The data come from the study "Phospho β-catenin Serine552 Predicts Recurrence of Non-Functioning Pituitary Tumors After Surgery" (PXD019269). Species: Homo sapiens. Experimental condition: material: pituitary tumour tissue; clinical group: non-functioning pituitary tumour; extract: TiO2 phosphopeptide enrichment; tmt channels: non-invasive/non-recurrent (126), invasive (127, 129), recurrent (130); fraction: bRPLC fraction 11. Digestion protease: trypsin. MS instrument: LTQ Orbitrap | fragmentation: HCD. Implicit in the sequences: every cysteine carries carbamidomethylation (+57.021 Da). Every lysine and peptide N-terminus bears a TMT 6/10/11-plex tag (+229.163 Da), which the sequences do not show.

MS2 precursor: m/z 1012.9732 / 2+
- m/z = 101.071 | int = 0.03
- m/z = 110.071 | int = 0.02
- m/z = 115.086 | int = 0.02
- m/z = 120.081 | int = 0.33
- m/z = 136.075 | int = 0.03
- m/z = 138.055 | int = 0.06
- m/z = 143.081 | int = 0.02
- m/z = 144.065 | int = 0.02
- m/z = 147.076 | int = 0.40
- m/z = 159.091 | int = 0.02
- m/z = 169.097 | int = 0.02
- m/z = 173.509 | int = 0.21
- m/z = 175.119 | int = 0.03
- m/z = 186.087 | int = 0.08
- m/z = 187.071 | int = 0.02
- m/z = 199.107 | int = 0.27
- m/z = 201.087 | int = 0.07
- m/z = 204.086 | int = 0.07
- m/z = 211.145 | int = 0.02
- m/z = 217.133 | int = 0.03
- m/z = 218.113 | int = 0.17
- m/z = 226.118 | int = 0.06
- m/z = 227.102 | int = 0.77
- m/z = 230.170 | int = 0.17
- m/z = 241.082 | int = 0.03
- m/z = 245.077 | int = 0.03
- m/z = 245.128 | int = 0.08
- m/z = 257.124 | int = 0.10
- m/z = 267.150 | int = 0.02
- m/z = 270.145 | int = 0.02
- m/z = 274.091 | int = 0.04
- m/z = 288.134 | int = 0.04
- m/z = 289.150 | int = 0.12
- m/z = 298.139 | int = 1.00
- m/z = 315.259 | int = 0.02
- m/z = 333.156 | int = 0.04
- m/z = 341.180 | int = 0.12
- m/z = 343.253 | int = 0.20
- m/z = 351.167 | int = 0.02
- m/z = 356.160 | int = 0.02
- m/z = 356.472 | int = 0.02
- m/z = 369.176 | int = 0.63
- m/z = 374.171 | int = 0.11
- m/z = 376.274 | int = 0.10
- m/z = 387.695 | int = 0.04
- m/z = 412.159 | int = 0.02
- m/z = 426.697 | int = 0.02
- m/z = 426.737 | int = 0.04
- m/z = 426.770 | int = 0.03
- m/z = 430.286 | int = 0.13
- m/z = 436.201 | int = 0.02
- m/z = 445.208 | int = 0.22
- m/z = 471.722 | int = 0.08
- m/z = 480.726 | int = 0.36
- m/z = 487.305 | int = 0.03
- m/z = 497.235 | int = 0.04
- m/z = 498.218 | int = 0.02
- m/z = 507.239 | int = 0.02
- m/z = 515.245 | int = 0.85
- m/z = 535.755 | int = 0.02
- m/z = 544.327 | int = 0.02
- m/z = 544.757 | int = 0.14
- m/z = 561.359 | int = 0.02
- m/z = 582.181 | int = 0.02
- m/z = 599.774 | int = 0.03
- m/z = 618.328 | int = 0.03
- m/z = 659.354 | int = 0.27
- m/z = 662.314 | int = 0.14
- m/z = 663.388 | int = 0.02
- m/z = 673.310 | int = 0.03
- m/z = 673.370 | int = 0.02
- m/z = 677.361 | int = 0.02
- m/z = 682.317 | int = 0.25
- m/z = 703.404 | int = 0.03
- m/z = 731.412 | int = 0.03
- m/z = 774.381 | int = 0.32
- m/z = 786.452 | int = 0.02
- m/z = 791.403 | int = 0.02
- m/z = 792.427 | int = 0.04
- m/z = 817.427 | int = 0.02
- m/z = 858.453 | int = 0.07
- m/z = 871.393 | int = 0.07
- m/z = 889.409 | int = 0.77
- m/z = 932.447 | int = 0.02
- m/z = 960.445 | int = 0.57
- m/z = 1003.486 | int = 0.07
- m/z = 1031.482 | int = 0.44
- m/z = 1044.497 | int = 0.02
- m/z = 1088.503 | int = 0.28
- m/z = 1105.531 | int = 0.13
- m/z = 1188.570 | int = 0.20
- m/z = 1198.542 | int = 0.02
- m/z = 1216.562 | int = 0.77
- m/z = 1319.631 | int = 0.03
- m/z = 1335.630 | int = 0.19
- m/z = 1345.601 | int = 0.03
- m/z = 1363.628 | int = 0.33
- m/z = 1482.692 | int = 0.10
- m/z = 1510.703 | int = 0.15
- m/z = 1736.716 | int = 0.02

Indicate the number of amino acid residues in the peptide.
It contains 18 residues.

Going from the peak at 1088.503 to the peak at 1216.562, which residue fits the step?
A gap of 128.059 fits glutamine (Q), residue mass 128.059.

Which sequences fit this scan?
LSGGDDDAAGQFFPEAAQ
Probability correct: 99%

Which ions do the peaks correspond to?
internal-PEA (298.139) | y5 (515.245) | b7 (889.409) | b11 (1216.562) | internal-PE (227.102) | internal-PEAA (369.176) | b8 (960.445) | b9 (1031.482) | y1 (147.076) | b12 (1363.628) | Imm-F (120.081) | b6 (774.381) | b10 (1088.503) | b5 (659.354) | internal-PE-CO (199.107) | internal-FPEA (445.208) | a11 (1188.570) | b1 (343.253) | a12 (1335.630) | cleaved tag (230.170) | y2 (218.113) | b13 (1510.703) | y6 (662.314) | b2 (430.286) | y3 (289.150) | internal-FPE (374.171) | internal-AGQ (257.124) | internal-GQ (186.087) | internal-FP (245.128) | a9 (1003.486) | y2-NH3 (201.087) | b7-H2O (871.393) | y5-H2O (497.235) | internal-GQF (333.156) | Imm-Q (101.071) | b3 (487.305) | internal-FP-CO (217.133) | internal-DA (187.071) | b11-H2O (1198.542) | a1 (315.259) | internal-AA-CO (115.086) | b4 (544.327) | a8 (932.447) | y5-NH3 (498.218) | internal-FPE-H2O (356.160) | internal-AA (143.081)

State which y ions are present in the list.
y1, y2, y3, y5 and y6.

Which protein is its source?
Annexin A6 (ANXA6, P08133), residues 320 to 337.

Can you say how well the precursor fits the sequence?
m/z calculated: 1012.9736. Resulting error: -0.4 ppm.

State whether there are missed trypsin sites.
Zero missed sites.